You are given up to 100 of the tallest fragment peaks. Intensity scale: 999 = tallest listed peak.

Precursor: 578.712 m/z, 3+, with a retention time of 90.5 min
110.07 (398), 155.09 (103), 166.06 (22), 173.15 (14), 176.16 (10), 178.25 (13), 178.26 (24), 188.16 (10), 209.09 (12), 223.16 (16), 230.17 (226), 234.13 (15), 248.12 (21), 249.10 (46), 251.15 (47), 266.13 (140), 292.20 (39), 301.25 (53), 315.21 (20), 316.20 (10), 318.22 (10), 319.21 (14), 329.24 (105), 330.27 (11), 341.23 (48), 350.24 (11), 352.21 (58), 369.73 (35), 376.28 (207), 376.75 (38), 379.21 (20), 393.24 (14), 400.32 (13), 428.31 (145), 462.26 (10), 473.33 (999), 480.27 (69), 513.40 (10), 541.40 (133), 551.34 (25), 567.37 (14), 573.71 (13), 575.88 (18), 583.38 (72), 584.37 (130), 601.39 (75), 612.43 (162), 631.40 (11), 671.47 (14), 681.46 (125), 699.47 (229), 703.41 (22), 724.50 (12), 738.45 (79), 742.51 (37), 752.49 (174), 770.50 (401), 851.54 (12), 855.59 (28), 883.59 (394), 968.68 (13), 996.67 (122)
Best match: [TMT6plex]-VVLASALIHQPK[TMT6plex] (confidence 0.99)
Calculated mass: 1733.0969 Da
Share of listed intensity explained: 86%
Bonds covered: 11 of 11
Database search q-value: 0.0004
Protein: ABC transporter related (Dhaf_2557, B8FV75)
Location: 145-156
Organism: Desulfitobacterium hafniense
Neutral mass: 1733.114 Da
Order taken from the database: none
Fragment ions: 110.07 (Imm-H), 223.16 (internal-IH-28), 230.17 (cleaved tag), 251.15 (internal-IH), 266.13 (internal-HQ), 301.25 (a1), 329.24 (b1), 369.73 (y4^2+), 376.28 (y1), 379.21 (internal-IHQ), 400.32 (a2), 428.31 (b2), 473.33 (y2), 513.40 (a3), 541.40 (b3), 567.37 (b9^2+), 583.38 (y3-18), 584.37 (y3-17), 601.39 (y3), 612.43 (b4), 631.40 (b10^2+), 671.47 (a5), 681.46 (b5-18), 699.47 (b5), 738.45 (y4), 742.51 (a6), 752.49 (b6-18), 770.50 (b6), 851.54 (y5), 855.59 (a7), 883.59 (b7), 968.68 (a8), 996.67 (b8)

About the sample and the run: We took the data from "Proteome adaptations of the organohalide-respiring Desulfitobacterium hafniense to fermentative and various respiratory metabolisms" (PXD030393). The sample was prepared from Desulfitobacterium hafniense DCB-2. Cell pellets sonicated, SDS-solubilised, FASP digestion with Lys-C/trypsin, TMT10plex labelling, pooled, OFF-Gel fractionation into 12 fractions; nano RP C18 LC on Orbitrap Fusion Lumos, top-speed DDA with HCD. The sample: strain: DCB-2; material: cells; extract: OFF-Gel peptide fraction; fraction: 12. Digestion of the proteins employed trypsin. The fragmentation method was HCD, and the measurements were made on Orbitrap Fusion Lumos.